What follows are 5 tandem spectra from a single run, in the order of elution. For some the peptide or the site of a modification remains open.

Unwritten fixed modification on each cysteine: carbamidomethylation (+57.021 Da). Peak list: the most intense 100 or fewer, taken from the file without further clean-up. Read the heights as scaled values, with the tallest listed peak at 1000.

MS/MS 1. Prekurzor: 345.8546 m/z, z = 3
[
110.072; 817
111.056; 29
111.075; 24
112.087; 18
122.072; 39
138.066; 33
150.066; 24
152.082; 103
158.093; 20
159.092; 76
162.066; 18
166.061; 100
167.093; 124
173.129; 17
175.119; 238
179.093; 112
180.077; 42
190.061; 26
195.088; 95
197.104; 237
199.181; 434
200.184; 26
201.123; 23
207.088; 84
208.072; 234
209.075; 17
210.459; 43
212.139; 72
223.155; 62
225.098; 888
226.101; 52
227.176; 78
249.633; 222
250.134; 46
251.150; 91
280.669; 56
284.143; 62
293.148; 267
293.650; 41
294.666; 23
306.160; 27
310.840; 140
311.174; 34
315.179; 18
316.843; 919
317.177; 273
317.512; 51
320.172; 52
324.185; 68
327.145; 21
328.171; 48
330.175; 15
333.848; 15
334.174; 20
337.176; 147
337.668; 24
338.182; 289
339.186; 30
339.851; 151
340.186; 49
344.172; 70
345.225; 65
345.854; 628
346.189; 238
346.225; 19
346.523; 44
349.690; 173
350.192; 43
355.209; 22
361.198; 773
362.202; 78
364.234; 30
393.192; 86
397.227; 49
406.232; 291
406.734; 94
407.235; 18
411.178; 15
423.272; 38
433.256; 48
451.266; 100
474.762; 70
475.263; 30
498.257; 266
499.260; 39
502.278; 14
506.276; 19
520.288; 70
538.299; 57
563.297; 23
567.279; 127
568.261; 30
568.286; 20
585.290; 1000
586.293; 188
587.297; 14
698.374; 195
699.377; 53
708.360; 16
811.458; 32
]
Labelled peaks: 175.119 -> y1 +R, 361.198 -> y2 +W, 498.257 -> y3 +H, 249.633 -> y3 2+, 585.290 -> y4 +S, 293.148 -> y4 2+, 698.374 -> y5 +I, 349.690 -> y5 2+, 811.458 -> y6 +L, 406.232 -> y6 2+, 474.762 -> y7 2+ +H, 316.843 -> y7 3+, 225.098 -> b2 +SH, 338.182 -> b3 +L, 451.266 -> b4 +I, 538.299 -> b5 +S, 158.093 -> y1-NH3, 344.172 -> y2-NH3, 567.279 -> y4-H2O, 568.261 -> y4-NH3, 284.143 -> y4-H2O 2+, 397.227 -> y6-H2O 2+, 207.088 -> b2-H2O, 320.172 -> b3-H2O, 433.256 -> b4-H2O, 520.288 -> b5-H2O, 197.104 -> a2, 423.272 -> a4, 339.851 -> parent-H2O 3+, 345.854 -> parent 3+, 173.129 -> int. IS-CO, 199.181 -> int. LI-CO, 201.123 -> int. IS, 223.155 -> int. HL-CO, 227.176 -> int. LI, 251.150 -> int. HL, 364.234 -> int. HLI, 411.178 -> int. SHW, 110.072 -> imm. H, 112.087 -> imm. R-NH3, 159.092 -> imm. W, 111.075 -> imm. H isotope, 200.184 -> int. LI-CO isotope, 226.101 -> b2 isotope, 250.134 -> y3 2+ isotope, 293.650 -> y4 2+ isotope, 317.177 -> y7 3+ isotope, 317.512 -> y7 3+ 2nd isotope, 339.186 -> b3 isotope, 340.186 -> parent-H2O 3+ isotope, 346.189 -> parent 3+ isotope, 346.523 -> parent 3+ 2nd isotope, 350.192 -> y5 2+ isotope, 362.202 -> y2 isotope, 406.734 -> y6 2+ isotope, 407.235 -> y6 2+ 2nd isotope, 475.263 -> y7 2+ isotope, 499.260 -> y3 isotope, 568.286 -> y4-H2O isotope, 586.293 -> y4 isotope, 587.297 -> y4 2nd isotope, 699.377 -> y5 isotope
Rank 1: SHLISHWR
Est. probability: 0.99
Chemical formula: C47H70N16O11
Monoisotopic mass: 1034.5410 Da
Share of listed intensity explained: 84%
Cleavages seen: 7 of 7

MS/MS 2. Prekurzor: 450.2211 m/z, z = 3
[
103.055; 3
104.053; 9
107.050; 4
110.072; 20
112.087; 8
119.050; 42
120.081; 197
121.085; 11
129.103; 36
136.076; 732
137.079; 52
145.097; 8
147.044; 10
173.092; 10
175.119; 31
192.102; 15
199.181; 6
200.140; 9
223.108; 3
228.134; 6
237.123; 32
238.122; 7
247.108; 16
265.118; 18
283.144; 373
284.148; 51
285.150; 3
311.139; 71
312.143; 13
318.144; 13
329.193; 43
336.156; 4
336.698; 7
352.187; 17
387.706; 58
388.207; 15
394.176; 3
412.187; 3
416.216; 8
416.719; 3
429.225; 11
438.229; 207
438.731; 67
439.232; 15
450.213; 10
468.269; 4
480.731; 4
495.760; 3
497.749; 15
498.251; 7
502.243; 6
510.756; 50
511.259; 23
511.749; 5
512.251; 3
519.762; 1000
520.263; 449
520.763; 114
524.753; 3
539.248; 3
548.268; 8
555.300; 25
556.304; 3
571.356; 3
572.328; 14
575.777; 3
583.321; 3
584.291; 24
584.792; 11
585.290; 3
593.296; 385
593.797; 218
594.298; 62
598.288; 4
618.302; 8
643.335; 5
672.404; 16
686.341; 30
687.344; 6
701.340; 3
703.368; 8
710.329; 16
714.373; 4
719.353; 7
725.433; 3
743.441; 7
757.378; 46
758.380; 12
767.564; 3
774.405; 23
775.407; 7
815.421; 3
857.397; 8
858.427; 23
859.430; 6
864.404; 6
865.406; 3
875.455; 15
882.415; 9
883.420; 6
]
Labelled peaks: 175.119 -> y1 +R, 329.193 -> y3 +PG, 572.328 -> y5 +SR, 703.368 -> y6 +M, 352.187 -> y6 2+, 774.405 -> y7 +A, 387.706 -> y7 2+, 875.455 -> y8 +T, 438.229 -> y8 2+, 519.762 -> y9 2+ +Y, 593.296 -> y10 2+ +F, 311.139 -> b2 +YF, 468.269 -> y4-NH3, 555.300 -> y5-NH3, 686.341 -> y6-NH3, 757.378 -> y7-NH3, 858.427 -> y8-NH3, 429.225 -> y8-H2O 2+, 510.756 -> y9-H2O 2+, 584.291 -> y10-H2O 2+, 283.144 -> a2, 145.097 -> int. TA-CO, 173.092 -> int. TA, 237.123 -> int. YT-CO, 247.108 -> int. YT-H2O, 265.118 -> int. YT, 318.144 -> int. YTA-H2O, 336.156 -> int. YTA, 394.176 -> int. FYT-H2O, 412.187 -> int. FYT, 104.053 -> imm. M, 112.087 -> imm. R-NH3, 120.081 -> imm. F, 136.076 -> imm. Y, 121.085 -> imm. F isotope, 137.079 -> imm. Y isotope, 284.148 -> a2 isotope, 285.150 -> a2 2nd isotope, 312.143 -> b2 isotope, 388.207 -> y7 2+ isotope, 438.731 -> y8 2+ isotope, 439.232 -> y8 2+ 2nd isotope, 511.259 -> y9-H2O 2+ isotope, 520.263 -> y9 2+ isotope, 520.763 -> y9 2+ 2nd isotope, 556.304 -> y5-NH3 isotope, 584.792 -> y10-H2O 2+ isotope, 585.290 -> y10-H2O 2+ 2nd isotope, 593.797 -> y10 2+ isotope, 594.298 -> y10 2+ 2nd isotope, 687.344 -> y6-NH3 isotope, 758.380 -> y7-NH3 isotope, 775.407 -> y7 isotope, 859.430 -> y8-NH3 isotope
Rank 1: YFYTAMSRPGR
Est. probability: 0.99
Chemical formula: C61H89N17O16S
Monoisotopic mass: 1347.6394 Da
Share of listed intensity explained: 93%
Cleavages seen: 8 of 10

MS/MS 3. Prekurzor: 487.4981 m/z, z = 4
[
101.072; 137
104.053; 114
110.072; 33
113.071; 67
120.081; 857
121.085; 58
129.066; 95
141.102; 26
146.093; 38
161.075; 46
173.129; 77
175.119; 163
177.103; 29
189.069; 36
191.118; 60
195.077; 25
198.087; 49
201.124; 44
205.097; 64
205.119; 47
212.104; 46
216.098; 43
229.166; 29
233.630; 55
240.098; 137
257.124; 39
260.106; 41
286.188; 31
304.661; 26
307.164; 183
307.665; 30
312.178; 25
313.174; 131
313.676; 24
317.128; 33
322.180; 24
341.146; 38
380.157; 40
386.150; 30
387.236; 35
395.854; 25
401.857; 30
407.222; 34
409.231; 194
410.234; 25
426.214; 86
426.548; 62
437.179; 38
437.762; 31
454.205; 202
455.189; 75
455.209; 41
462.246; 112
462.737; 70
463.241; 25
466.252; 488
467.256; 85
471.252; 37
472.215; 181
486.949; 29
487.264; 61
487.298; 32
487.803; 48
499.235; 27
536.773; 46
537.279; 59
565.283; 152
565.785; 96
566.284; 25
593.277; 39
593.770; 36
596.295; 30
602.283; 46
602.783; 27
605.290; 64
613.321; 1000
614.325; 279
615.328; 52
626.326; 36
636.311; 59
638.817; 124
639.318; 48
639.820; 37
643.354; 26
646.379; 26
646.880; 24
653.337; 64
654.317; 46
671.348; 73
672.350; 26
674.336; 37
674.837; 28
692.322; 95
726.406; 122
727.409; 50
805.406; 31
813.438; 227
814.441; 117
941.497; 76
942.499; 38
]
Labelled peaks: 175.119 -> y1 +R, 312.178 -> y2 +H, 409.231 -> y3 +P, 205.119 -> y3 2+, 466.252 -> y4 +G, 233.630 -> y4 2+, 613.321 -> y5 +F, 307.164 -> y5 2+, 726.406 -> y6 +I, 813.438 -> y7 +S, 407.222 -> y7 2+, 941.497 -> y8 +Q, 471.252 -> y8 2+, 536.773 -> y9 2+ +M, 565.283 -> y10 2+ +G, 638.817 -> y11 2+ +F, 426.214 -> y11 3+, 674.336 -> y12 2+ +A, 596.295 -> y5-NH3, 462.246 -> y8-H2O 2+, 462.737 -> y8-NH3 2+, 161.075 -> int. GM-CO, 173.129 -> int. SI-CO, 177.103 -> int. FG-CO, 189.069 -> int. GM, 198.087 -> int. QS-H2O, 201.124 -> int. SI, 205.097 -> int. FG, 216.098 -> int. QS, 260.106 -> int. MQ, 317.128 -> int. GMQ, 101.072 -> imm. Q, 104.053 -> imm. M, 110.072 -> imm. H, 120.081 -> imm. F, 121.085 -> imm. F isotope, 307.665 -> y5 2+ isotope, 410.234 -> y3 isotope, 426.548 -> y11 3+ isotope, 463.241 -> y8-NH3 2+ isotope, 467.256 -> y4 isotope, 537.279 -> y9 2+ isotope, 565.785 -> y10 2+ isotope, 566.284 -> y10 2+ 2nd isotope, 614.325 -> y5 isotope, 615.328 -> y5 2nd isotope, 639.318 -> y11 2+ isotope, 639.820 -> y11 2+ 2nd isotope, 674.837 -> y12 2+ isotope, 727.409 -> y6 isotope, 814.441 -> y7 isotope, 942.499 -> y8 isotope
Rank 1: [+42.0106]-WSRKAFGMQSIFGPHR
Est. probability: 0.90
Chemical formula: C89H131N27O21S
Monoisotopic mass: 1945.9734 Da
Share of listed intensity explained: 71%
Cleavages seen: 12 of 15
Source protein: Regulator of G-protein signaling 12 (RGS12, O14924)

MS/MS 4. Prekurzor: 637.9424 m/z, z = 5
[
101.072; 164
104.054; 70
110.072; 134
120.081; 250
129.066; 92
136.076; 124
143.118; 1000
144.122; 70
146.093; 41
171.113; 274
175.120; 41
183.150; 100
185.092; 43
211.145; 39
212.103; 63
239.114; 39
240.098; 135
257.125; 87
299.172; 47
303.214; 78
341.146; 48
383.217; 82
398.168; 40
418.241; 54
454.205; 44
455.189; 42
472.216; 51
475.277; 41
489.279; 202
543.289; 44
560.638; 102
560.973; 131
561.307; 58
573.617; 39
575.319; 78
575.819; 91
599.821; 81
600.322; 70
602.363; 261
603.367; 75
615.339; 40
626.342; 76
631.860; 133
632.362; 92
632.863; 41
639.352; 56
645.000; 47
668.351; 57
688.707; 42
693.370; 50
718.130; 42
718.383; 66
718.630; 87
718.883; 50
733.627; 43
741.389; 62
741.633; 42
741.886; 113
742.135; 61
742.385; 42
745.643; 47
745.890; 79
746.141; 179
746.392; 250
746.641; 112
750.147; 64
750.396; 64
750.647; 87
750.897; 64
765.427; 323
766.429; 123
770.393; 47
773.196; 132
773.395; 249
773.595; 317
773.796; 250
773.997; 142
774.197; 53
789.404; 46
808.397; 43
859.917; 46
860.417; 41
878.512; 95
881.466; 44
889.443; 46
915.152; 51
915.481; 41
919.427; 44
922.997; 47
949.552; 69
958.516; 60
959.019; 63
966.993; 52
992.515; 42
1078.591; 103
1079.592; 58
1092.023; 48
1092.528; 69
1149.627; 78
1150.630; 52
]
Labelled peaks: 303.214 -> y2 +RK, 418.241 -> y3 +D, 489.279 -> y4 +A, 602.363 -> y5 +I, 765.427 -> y6 +Y, 383.217 -> y6 2+, 878.512 -> y7 +L, 949.552 -> y8 +A, 475.277 -> y8 2+, 1078.591 -> y9 +E, 1149.627 -> y10 +A, 575.319 -> y10 2+, 631.860 -> y11 2+ +L, 240.098 -> b3-H2O, 454.205 -> b5-NH3, 889.443 -> b17-H2O 2+, 110.072 -> imm. H, 120.081 -> imm. F, 136.076 -> imm. Y, 575.819 -> y10 2+ isotope, 603.367 -> y5 isotope, 632.362 -> y11 2+ isotope, 632.863 -> y11 2+ 2nd isotope, 766.429 -> y6 isotope, 1079.592 -> y9 isotope, 1150.630 -> y10 isotope
Rank 1: AADGRGLQ[+0.9840]TVHINENFAKLAEALYIADRK
Est. probability: 0.35
Runners-up: AADGR[+0.9840]GLQTVHINENFAKLAEALYIADRK (0.15); AADGRGLQTVHIN[+0.9840]ENFAKLAEALYIADRK (0.15); AADGRGLQTVHINENFAKLAEALYIADRK at M+1 (0.10)

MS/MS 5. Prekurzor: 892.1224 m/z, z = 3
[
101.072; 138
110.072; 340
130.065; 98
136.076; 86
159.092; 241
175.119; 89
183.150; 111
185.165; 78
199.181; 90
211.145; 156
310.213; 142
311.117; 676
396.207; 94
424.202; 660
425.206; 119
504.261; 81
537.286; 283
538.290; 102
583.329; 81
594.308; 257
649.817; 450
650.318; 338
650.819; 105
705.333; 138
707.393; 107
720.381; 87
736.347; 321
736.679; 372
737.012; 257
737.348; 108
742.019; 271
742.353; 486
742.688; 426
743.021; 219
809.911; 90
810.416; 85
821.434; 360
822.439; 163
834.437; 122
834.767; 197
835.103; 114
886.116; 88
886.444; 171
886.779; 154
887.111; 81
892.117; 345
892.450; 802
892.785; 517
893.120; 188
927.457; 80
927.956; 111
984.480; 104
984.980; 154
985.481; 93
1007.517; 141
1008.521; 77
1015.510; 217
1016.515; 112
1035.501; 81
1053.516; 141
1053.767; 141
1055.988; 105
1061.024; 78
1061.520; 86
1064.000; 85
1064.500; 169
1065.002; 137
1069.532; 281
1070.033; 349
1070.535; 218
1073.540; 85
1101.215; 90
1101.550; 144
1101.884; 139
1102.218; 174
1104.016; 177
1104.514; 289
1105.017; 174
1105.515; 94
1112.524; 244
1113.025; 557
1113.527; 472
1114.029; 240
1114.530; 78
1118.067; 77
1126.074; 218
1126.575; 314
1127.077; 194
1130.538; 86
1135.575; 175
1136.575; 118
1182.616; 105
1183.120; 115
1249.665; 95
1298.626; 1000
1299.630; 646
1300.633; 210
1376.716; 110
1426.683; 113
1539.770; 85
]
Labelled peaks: 175.119 -> y1 +R, 720.381 -> y6, 1015.510 -> y9 +GHT, 1130.538 -> y10 +D, 1298.626 -> y12 +PA, 649.817 -> y12 2+, 1426.683 -> y13 +Q, 1539.770 -> y14 +L, 984.480 -> y17 2+ +NWQ, 1069.532 -> y19 2+ +GL, 1126.074 -> y20 2+ +L, 1182.616 -> y21 2+ +L, 834.437 -> y22 3+ +H, 311.117 -> b2 +[+42.0106]-MH, 424.202 -> b3 +L, 537.286 -> b4 +L, 594.308 -> b5 +G, 707.393 -> b6 +L, 821.434 -> b7 +N, 1007.517 -> b8 +W, 504.261 -> b8 2+, 1135.575 -> b9 +Q, 1376.716 -> b11 +LQ, 927.457 -> b16 2+, 1112.524 -> y10-H2O, 705.333 -> y13-NH3 2+, 1061.024 -> y19-NH3 2+, 396.207 -> a3, 886.116 -> parent-H2O 3+, 886.444 -> parent-NH3 3+, 892.117 -> parent 3+, 101.072 -> imm. Q, 110.072 -> imm. H, 159.092 -> imm. W, 425.206 -> b3 isotope, 538.290 -> b4 isotope, 650.318 -> y12 2+ isotope, 650.819 -> y12 2+ 2nd isotope, 822.439 -> b7 isotope, 834.767 -> y22 3+ isotope, 835.103 -> y22 3+ 2nd isotope, 886.779 -> parent-NH3 3+ isotope, 887.111 -> parent-NH3 3+ 2nd isotope, 892.450 -> parent 3+ isotope, 892.785 -> parent 3+ 2nd isotope, 893.120 -> parent 3+ 3rd isotope, 927.956 -> b16 2+ isotope, 984.980 -> y17 2+ isotope, 985.481 -> y17 2+ 2nd isotope, 1008.521 -> b8 isotope, 1016.515 -> y9 isotope, 1061.520 -> y19-NH3 2+ isotope, 1070.033 -> y19 2+ isotope, 1070.535 -> y19 2+ 2nd isotope, 1126.575 -> y20 2+ isotope, 1127.077 -> y20 2+ 2nd isotope, 1136.575 -> b9 isotope, 1183.120 -> y21 2+ isotope, 1299.630 -> y12 isotope, 1300.633 -> y12 2nd isotope
Rank 1: [+42.0106]-MHLLGLNWQLQPADGHTFNNGIR
Est. probability: 0.90
Chemical formula: C119H180N36O33S
Monoisotopic mass: 2673.3234 Da
Share of listed intensity explained: 65%
Cleavages seen: 16 of 22
Source protein: Teneurin-2 (TENM2, Q9NT68)

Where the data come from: Taxon: Homo sapiens. Experimental condition: strain: U2OS; material: cells; method: Q Exactive HF; fraction: F6. The fragments were produced by HCD.